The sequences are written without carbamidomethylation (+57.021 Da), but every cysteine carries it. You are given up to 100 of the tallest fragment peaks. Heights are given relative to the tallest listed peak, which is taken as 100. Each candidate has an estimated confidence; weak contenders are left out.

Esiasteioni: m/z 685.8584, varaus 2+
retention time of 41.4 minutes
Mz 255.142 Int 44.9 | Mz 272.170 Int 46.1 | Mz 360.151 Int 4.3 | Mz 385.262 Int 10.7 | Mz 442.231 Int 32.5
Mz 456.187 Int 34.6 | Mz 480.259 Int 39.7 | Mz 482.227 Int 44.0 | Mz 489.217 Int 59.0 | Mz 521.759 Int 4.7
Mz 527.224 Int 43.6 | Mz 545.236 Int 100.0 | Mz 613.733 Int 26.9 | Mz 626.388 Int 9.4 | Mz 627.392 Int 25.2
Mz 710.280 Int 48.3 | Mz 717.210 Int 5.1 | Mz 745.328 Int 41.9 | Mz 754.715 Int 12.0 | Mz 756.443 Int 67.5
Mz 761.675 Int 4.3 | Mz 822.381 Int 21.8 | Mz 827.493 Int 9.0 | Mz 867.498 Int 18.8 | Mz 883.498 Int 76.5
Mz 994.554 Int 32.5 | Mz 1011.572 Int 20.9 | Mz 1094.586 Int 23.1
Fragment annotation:
- 545.236: b5
- 883.498: y8
- 272.170: y2
- 255.142: y2-NH3
- 527.224: b5-H2O
- 745.328: b7
- 442.231: int. AELQ
- 1094.586: y10-H2O
- 1011.572: y9
- 385.262: y3
- 626.388: y5
- 360.151: b3
Matches:
#1 (pyro)-QFTQGAELQLPR | 99%
PTMs: cyclisation to pyroglutamate on the N-terminus
Matched intensity: 50%
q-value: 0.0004
Source protein: DUF202 domain-containing protein (CHLRE_12g510250v5, A8IKM0)
Position in protein: 25-36
Species: Chlamydomonas reinhardtii
Order not fixed by the main ion series: Q1-T3, A6-E7, L8-Q9, P11-R12

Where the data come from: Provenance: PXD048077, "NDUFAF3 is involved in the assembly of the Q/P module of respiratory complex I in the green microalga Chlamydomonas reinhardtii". The analysed material came from Chlamydomonas reinhardtii. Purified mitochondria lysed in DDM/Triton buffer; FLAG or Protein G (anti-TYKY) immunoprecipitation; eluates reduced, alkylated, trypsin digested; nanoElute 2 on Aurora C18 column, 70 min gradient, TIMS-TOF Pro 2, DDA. Conditions of this sample: material: purified mitochondria; extract: immunoprecipitation eluate. Proteolysis was carried out with trypsin. Instrument = Q Exactive.